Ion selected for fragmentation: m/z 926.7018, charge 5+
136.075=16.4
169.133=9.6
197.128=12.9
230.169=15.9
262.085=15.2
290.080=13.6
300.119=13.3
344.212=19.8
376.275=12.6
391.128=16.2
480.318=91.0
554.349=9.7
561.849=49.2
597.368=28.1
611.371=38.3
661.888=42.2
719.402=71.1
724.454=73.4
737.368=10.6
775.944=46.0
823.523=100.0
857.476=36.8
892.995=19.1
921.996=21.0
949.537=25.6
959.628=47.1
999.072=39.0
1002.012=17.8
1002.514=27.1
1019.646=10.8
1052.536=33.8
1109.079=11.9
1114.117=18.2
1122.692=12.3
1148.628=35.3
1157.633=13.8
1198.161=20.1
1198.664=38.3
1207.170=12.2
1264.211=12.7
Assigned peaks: {"823.523": "b6+", "480.318": "y4++", "724.454": "b5+", "719.402": "y8++", "561.849": "y5++", "959.628": "y4+", "775.944": "y9++", "661.888": "y7++", "999.072": "b17++", "611.371": "b4+", "1198.664": "b21-NH3++", "857.476": "y10++", "1148.628": "b20-H2O++", "1052.536": "y13++", "597.368": "y6++", "1002.514": "y12++ isotope", "949.537": "b16++", "921.996": "y11++", "1198.161": "b21-H2O++", "344.212": "b1+", "892.995": "b15++", "1114.117": "b19++", "1002.012": "y12++", "136.075": "Y immonium", "391.128": "TC[+57.0215]E internal", "230.169": "tag ion", "262.085": "TC[+57.0215] internal", "1157.633": "b20++", "290.080": "C[+57.0215]E internal", "197.128": "VP internal", "376.275": "y1+", "1122.692": "y5+", "1207.170": "b21++", "1109.079": "y14++", "1019.646": "b8+", "554.349": "b3+", "169.133": "VP-CO internal"}
Peptide candidates:
  [+229.1629]-NPLGLVPVLENSQGHLVTESVITC[+57.0215]EYLDEAYPEK[+229.1629]K[+229.1629] | near certain
Modifications: a TMT 6/10/11-plex tag on the N-terminus, carbamidomethylation on C24, a TMT 6/10/11-plex tag on K34 and a TMT 6/10/11-plex tag on K35 | Calculated monoisotopic mass: 4628.4656 Da | Error: +1.5 ppm | From protein: Glutathione S-transferase omega-1 (Gsto1, O09131) | Protein positions: 67-101 | Precursor neutral mass: 4628.473 Da

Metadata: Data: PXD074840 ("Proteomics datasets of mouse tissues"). The analysed material came from Mus musculus. Enzyme: trypsin. Fragment spectra were generated by HCD and measured on Orbitrap Exploris 240.